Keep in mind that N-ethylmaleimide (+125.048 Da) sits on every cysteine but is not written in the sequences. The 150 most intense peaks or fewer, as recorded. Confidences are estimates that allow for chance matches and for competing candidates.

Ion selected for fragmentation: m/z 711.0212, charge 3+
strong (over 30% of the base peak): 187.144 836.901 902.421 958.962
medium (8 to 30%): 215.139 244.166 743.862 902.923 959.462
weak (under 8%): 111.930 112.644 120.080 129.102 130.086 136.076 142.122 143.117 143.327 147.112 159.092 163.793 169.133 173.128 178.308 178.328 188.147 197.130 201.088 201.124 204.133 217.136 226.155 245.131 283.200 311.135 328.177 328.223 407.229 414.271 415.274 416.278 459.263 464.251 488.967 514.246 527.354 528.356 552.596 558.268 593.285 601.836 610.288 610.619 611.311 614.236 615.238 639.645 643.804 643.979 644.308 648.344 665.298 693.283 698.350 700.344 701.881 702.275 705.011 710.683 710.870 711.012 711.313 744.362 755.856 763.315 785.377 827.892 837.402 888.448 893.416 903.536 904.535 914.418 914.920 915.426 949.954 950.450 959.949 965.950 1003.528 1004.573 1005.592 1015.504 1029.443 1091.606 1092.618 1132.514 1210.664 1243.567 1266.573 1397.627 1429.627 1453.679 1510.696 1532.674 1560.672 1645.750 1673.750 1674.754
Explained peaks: {"147.11": "y1 +K", "244.17": "y2 +P", "407.23": "y3 +Y", "464.25": "y4 +G", "698.35": "y6 +SF", "785.38": "y7 +S", "914.42": "y8 +E", "1029.44": "y9 +D", "593.29": "y10++ +R", "643.80": "y11++ +T", "700.34": "y12++ +L", "743.86": "y13++ +S", "836.90": "y14++ +W", "902.42": "y15++ +M", "958.96": "y16++ +I", "639.65": "y16+++", "1015.50": "y17++ +I", "215.14": "b2 +TI", "328.22": "b3 +I", "459.26": "b4 +M", "129.10": "y1-H2O", "130.09": "y1-NH3", "226.16": "y2-H2O", "827.89": "y14-H2O++", "893.42": "y15-H2O++", "949.95": "y16-H2O++", "197.13": "b2-H2O", "187.14": "a2", "705.01": "precursor-H2O+++", "173.13": "SL-CO internal", "201.12": "SL internal", "217.14": "IM-CO internal", "245.13": "IM internal", "120.08": "imm. F", "136.08": "imm. Y", "159.09": "imm. W", "188.15": "a2 13C", "644.31": "y11++ 13C", "744.36": "y13++ 13C", "837.40": "y14++ 13C", "902.92": "y15++ 13C", "950.45": "y16-H2O++ 13C", "959.46": "y16++ 13C"}
Interpretation: TIIMWSLTRDESSFGYPK
Probability correct: 0.99
Mods: none
Chemical formula: C97H147N23O29S
Calculated mass: 2130.0456 Da

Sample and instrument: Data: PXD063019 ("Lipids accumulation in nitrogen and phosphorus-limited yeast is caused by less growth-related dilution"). The study covers Yarrowia lipolytica and Rhodotorula toruloides. Conditions of this sample: strain: IFO0880; material: cells; method: label-free data-dependent acquisition, Orbitrap Fusion Lumos. The sample was digested using trypsin. Precursors were fragmented using HCD.